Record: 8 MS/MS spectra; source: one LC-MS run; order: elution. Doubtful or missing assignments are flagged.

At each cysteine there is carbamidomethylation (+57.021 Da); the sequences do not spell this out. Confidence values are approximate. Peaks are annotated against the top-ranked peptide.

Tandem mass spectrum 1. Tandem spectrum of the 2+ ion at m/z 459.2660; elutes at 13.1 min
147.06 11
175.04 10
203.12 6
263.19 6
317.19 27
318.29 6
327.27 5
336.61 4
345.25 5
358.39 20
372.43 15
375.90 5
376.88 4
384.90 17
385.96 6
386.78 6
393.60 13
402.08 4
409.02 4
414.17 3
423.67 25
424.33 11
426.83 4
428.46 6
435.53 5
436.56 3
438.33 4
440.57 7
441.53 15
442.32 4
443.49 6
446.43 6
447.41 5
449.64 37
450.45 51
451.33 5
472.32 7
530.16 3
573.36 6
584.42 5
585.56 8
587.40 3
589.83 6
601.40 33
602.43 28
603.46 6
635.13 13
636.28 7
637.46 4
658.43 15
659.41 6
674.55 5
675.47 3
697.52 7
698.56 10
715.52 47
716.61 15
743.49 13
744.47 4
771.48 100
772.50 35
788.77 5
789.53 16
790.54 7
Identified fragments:
mz,ion
147.06,y1
175.04,a2
203.12,b2
317.19,y3
358.39,y6^2
450.45,prec-18^2
472.32,b4
573.36,a5
601.40,b5
602.43,y5
603.46,y5 13C
658.43,b6
659.41,b6 13C
697.52,y6-18
698.56,y6-17
715.52,y6
716.61,y6 13C
743.49,a7
771.48,b7
772.50,b7 13C
Top hit: AMIREGLK, 0.99
Mods: none
Calculated monoisotopic mass: 916.5164 Da

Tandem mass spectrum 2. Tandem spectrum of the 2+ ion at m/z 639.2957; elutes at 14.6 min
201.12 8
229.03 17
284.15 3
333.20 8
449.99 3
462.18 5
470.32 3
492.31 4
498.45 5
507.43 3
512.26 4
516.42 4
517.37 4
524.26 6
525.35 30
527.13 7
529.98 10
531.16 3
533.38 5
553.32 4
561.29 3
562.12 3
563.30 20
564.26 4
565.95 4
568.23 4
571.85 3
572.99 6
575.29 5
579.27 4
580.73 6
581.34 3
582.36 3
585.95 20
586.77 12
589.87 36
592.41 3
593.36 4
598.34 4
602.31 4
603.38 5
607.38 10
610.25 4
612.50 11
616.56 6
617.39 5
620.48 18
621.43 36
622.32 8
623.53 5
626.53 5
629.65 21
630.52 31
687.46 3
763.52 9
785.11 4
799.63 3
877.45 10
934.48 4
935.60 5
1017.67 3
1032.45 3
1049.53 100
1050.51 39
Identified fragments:
mz,ion
201.12,a2
229.03,b2
333.20,y3
462.18,y4
525.35,y10^2
563.30,y5
564.26,y5 13C
589.87,y11^2
630.52,prec-18^2
763.52,y7
877.45,y8
934.48,y9
1049.53,y10
1050.51,y10 13C
Top hit: VEN(+0.98)GNEATESVK, 0.95
Mods: deamidation on N3
Calculated monoisotopic mass: 1276.5783 Da

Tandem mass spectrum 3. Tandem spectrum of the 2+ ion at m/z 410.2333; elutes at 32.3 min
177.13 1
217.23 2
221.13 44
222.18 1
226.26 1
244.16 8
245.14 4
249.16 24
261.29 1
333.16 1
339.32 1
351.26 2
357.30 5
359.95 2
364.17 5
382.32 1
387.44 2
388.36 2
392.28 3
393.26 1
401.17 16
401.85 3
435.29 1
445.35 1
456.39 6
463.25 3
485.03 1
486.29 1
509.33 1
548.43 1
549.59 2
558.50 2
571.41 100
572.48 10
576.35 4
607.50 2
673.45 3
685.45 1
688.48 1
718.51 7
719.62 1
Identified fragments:
mz,ion
221.13,a2
244.16,y2
249.16,b2
357.30,y3
359.95,y6^2
364.17,b3
401.17,prec-18^2
456.39,y4
463.25,b4
571.41,y5
572.48,y5 13C
576.35,b5
673.45,b6
718.51,y6
719.62,y6 13C
Top hit: TFDVLPK, 0.99
Mods: none
Calculated monoisotopic mass: 818.4538 Da

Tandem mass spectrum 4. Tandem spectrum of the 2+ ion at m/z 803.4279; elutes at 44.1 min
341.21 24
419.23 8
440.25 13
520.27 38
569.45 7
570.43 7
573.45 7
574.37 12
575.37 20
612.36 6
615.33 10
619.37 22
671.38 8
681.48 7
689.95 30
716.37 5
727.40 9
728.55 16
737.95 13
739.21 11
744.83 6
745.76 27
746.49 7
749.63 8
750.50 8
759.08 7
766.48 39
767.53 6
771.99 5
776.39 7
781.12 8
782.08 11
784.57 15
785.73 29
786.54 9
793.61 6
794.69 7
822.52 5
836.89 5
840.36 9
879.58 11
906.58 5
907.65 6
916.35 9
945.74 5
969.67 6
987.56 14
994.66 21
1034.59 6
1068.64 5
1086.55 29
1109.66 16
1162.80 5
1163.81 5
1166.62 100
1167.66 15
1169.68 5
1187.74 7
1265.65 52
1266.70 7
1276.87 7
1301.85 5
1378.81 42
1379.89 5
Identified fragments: no ion series assigned
Top hit: unidentified

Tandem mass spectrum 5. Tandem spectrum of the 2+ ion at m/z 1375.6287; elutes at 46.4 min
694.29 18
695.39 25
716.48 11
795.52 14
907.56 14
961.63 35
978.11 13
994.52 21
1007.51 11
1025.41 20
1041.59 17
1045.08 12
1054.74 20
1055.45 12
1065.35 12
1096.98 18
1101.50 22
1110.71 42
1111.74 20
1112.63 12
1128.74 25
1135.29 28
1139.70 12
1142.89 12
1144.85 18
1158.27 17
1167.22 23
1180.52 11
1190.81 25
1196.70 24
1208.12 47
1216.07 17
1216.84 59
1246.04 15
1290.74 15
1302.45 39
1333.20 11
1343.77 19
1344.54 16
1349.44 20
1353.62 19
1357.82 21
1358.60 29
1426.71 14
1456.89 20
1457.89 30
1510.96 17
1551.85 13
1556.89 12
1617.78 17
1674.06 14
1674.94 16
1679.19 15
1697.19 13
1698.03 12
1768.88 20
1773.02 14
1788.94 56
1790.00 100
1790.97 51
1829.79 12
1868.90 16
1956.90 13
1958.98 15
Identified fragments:
mz,ion
694.29,y6
961.63,y9
1055.45,b10
1110.71,b20^2
1216.84,b22^2
1302.45,b24^2
1457.89,b13
1617.78,b14
1674.94,b15
1773.02,b16-17
1790.00,b16
1790.97,b16 13C
1868.90,b17-18
Top hit: IEHTN(+0.98)SLSTACELCGDPAVYIVGNE, 0.50; IEHTNSLSTACELCGDPAVYIVGNE via the M+1 peak, 0.40
Either deamidation, or the instrument picked a heavier isotope.

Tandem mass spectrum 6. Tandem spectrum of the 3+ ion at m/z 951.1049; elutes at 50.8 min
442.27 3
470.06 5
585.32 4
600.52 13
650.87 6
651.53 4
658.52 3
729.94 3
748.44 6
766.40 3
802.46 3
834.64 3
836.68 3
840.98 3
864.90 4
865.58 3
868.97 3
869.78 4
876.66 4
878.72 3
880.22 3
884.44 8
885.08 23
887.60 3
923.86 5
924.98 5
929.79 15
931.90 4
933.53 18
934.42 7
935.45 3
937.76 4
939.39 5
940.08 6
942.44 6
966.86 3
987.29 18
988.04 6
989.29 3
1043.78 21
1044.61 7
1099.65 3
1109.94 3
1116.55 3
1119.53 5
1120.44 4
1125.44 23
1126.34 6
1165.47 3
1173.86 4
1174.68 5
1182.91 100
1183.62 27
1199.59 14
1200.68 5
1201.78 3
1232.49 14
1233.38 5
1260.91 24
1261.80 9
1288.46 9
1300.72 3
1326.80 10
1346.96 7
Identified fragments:
mz,ion
585.32,b6-18
600.52,y10^2
766.40,b7
864.90,y15^2
884.44,y23^3
929.79,y16^2
987.29,y17^2
1043.78,y18^2
1125.44,y19^2
1182.91,y20^2
1199.59,y10
1200.68,y10 13C
1232.49,y21^2
1260.91,y22^2
1300.72,y11
Top hit: EAMGVDYIDESEVLTPADEEFHLNK, 0.90
Mods: none
Calculated monoisotopic mass: 2850.2906 Da

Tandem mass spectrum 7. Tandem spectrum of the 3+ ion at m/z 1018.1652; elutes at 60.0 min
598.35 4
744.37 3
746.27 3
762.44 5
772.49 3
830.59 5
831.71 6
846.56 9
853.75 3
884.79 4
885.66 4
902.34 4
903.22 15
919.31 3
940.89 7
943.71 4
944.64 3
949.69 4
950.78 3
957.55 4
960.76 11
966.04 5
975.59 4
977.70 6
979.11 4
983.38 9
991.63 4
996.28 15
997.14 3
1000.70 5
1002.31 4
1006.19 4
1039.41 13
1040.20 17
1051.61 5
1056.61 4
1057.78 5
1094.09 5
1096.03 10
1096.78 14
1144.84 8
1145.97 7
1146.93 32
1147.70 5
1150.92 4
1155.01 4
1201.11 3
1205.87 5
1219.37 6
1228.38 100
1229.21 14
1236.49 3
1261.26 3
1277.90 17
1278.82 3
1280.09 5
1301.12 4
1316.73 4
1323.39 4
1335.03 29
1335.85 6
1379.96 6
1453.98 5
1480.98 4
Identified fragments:
mz,ion
598.35,b6
744.37,b7-17
846.56,y15^2
903.22,y16^2 or b17^2
957.55,b9-18
960.76,y17^2
975.59,b9
996.28,y18^2
1039.41,y19^2
1096.03,y20^2
1146.93,y21^2
1228.38,y22^2
1277.90,y23^2
1335.03,y24^2
Top hit: LGDVNVYTISADLPFAQARWCGAN(+0.98)GIDK, 0.70; LGDVNVYTISADLPFAQ(+0.98)ARWCGANGIDK, 0.15
The peaks do not settle the modification site.

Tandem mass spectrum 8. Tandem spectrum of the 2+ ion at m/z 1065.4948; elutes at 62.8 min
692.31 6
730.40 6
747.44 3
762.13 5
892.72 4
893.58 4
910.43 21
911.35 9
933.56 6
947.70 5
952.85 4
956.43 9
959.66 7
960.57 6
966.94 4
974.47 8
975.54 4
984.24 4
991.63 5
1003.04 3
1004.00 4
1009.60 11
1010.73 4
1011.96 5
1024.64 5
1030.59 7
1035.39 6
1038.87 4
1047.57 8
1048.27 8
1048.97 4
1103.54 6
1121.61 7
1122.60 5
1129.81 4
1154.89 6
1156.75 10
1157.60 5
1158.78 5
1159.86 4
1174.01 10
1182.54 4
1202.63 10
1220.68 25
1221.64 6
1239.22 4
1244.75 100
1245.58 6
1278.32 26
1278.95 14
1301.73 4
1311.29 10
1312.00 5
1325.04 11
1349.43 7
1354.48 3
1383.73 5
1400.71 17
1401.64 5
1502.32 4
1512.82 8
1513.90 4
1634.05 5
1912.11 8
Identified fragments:
mz,ion
747.44,y7
893.58,y8-17
910.43,y8
911.35,y8 13C
956.43,b9-18
974.47,b9
975.54,b9 13C
991.63,y9-18
1009.60,y9
1010.73,y9 13C
1103.54,b10-18
1121.61,b10
1122.60,b10 13C
1156.75,y10
1157.60,y10 13C
1202.63,b11-18
1220.68,b11
1221.64,b11 13C
1400.71,y12
1401.64,y12 13C
1512.82,b13
1912.11,b17
Top hit: AIDESTIDEFVYENEGVSL, 0.90
Mods: none
Calculated monoisotopic mass: 2128.9688 Da

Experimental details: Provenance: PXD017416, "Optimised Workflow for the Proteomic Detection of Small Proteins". Material from Bacillus subtilis subsp. subtilis str. 168 was analysed. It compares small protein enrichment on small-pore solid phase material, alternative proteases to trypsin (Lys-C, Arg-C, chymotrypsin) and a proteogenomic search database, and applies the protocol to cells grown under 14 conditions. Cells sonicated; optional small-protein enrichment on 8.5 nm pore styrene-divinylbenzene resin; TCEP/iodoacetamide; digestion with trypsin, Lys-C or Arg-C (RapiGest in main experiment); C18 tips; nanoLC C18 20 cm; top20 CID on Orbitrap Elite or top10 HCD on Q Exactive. Recorded for this sample: strain: 168 trp+; material: cells (intracellular proteins); extract: Lys-C digest; method: LTQ Orbitrap Elite, CID. Digestion of the proteins employed trypsin. For these spectra the fragmentation method was CID. Expect fragment mass errors of up to 0.5 m/z.